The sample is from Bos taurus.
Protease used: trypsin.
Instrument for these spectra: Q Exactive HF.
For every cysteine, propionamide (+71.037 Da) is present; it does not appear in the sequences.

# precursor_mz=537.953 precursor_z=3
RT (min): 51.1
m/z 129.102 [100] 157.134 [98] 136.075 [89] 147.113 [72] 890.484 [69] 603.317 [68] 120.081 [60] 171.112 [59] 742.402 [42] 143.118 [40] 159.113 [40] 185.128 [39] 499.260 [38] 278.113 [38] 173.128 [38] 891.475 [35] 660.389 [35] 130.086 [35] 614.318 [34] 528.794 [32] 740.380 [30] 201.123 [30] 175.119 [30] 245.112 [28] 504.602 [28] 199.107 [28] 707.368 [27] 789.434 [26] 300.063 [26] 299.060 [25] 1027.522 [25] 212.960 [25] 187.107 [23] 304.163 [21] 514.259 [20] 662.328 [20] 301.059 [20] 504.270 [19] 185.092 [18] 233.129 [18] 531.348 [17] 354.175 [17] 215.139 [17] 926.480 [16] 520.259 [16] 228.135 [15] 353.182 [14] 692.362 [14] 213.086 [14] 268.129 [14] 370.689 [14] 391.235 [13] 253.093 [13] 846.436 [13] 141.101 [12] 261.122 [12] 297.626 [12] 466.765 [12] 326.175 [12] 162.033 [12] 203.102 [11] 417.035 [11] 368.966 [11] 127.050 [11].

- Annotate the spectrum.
  y1-H2O 129.102
y1-NH3 130.086
y1 147.113
a2 171.112
b2 199.107
y2-NH3 261.122
b3-H2O 268.129
y6++ 370.689
y3 391.235
y14+++ 504.270
y14+++ M+1 504.602
y9++ 514.259
y5 603.317
y11++ 614.318
y13++ 707.368
y6 740.380
y8 926.480
y9 1027.522

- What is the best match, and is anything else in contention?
  TPSVSLTSVHPDLMK
ID confidence: 99%
Further peaks fit a co-eluting peptide: ALTEELSALK (2+, m/z 537.81): b2 185.128, y5 531.348, y6 660.389, y7 789.434, y8 890.484